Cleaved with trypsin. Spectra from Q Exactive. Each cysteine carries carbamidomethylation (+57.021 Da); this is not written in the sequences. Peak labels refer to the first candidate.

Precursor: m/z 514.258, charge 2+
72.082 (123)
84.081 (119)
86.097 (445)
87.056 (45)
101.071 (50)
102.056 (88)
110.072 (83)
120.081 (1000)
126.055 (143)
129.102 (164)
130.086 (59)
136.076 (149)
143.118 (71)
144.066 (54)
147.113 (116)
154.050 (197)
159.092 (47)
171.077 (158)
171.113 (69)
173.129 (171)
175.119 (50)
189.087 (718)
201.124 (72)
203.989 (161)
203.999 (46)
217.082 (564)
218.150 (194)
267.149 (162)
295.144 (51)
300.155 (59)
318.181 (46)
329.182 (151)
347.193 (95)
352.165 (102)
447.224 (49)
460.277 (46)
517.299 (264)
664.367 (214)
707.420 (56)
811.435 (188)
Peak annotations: Imm-K-NH3 (84.081); Imm-L/I (86.097); Imm-E (102.056); Imm-F (120.081); y1-H2O (129.102); y1-NH3 (130.086); int. GI-CO (143.118); y1 (147.113); int. GI (171.113); a2 (189.087); y2-NH3 (201.124); b2 (217.082); y2 (218.150); int. FF-CO (267.149); int. FF (295.144); int. GIE (300.155); int. FGI (318.181); y3-H2O (329.182); y3 (347.193); int. FFG (352.165); int. FGIE (447.224); y4 (460.277); y5 (517.299); y6 (664.367); y7 (811.435)
Candidate: SEFFGIEAK (high, 99%)
Elemental formula: C48H70N10O15 | Share of listed intensity explained: 77% | Backbone bonds with an ion: 7 of 8 | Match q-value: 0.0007 | Measured neutral mass: 1026.501 Da | Order not shown by the fragments: S1-E2